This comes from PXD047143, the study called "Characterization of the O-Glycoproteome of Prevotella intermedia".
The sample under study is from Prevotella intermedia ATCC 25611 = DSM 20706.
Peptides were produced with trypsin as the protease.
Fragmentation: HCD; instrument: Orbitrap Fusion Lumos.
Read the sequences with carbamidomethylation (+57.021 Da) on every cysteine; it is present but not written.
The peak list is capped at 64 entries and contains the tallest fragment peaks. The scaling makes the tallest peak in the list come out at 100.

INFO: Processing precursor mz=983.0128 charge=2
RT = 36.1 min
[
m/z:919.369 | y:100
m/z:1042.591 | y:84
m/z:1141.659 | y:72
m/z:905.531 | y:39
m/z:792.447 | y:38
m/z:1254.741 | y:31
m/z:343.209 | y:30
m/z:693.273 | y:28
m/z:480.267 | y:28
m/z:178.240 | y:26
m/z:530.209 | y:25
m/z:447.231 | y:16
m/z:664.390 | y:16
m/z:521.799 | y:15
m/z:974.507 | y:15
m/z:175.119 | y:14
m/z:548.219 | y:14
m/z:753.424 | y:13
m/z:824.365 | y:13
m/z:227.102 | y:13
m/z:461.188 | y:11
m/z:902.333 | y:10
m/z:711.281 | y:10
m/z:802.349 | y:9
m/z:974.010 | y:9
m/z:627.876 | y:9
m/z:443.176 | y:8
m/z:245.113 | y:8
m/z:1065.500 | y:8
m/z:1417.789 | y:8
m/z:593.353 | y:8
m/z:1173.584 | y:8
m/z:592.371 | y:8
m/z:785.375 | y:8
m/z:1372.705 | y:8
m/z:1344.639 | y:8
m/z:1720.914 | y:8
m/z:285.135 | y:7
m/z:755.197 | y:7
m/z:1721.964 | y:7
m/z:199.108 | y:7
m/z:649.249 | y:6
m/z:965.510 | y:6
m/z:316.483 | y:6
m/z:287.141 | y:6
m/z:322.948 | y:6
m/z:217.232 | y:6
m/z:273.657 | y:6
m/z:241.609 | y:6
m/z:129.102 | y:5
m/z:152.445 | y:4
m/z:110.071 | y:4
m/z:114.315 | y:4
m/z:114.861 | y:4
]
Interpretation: [Acetyl]-TTTDSYIVHLQAIHPAR
Match probability: 0.90
Competing matches: none
Precursor mass error: -0.3 ppm
Matched intensity: 64%
Bond coverage: 13 of 16
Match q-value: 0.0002
Order not shown by the fragments: T1-T2, T3-D4, P15-A16
Annotation: 110.07 is H immonium | 175.12 is y(1) | 227.10 is b(2)-H2O | 245.11 is b(2) | 343.21 is y(3) | 443.18 is b(4)-H2O | 461.19 is b(4) | 480.27 is y(4) | 521.80 is y(9)^2 | 530.21 is b(5)-H2O | 548.22 is b(5) | 593.35 is y(5) | 627.88 is y(11)^2 | 664.39 is y(6) | 693.27 is b(6)-H2O | 711.28 is b(6) | 792.45 is y(7) | 824.37 is b(7) | 905.53 is y(8) | 974.01 is prec-H2O^2 | 974.51 is prec-NH3^2 | 1042.59 is y(9) | 1141.66 is y(10) | 1173.58 is b(10) | 1254.74 is y(11) | 1720.91 is y(15)